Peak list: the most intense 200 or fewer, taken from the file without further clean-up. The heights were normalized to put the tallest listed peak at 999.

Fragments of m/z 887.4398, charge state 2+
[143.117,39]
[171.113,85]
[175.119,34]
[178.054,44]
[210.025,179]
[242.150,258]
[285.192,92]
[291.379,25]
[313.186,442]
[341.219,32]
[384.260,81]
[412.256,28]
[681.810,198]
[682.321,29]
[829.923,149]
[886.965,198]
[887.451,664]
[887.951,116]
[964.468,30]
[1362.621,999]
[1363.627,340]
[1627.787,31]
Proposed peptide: AVAAVPGEDLSSEEMIR
Match probability: 90%
Close rivals: none found
Molecular formula: C74H124N20O28S; Theoretical neutral mass: 1772.8615 Da; Mass error: +2.0 ppm; Cleavages seen: 6 of 16; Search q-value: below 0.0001; Protein's organism: Pseudomonas aeruginosa; Order taken from the database: A1-V2, P6-D9, L10-I16
Annotation: 143.117 -> a2, 171.113 -> b2, 175.119 -> y1, 242.150 -> b3, 285.192 -> a4, 313.186 -> b4, 341.219 -> internal-VAAV, 384.260 -> a5, 412.256 -> b5, 681.810 -> y12^2+, 964.468 -> y8, 1362.621 -> y12, 1363.627 -> y12 13C

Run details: Sample organism: Pseudomonas aeruginosa PAO1. The sample: strain: PAO1; material: cell lysate; medium: iron-starvation medium. The peptides result from digestion with trypsin. Instrument: Q Exactive.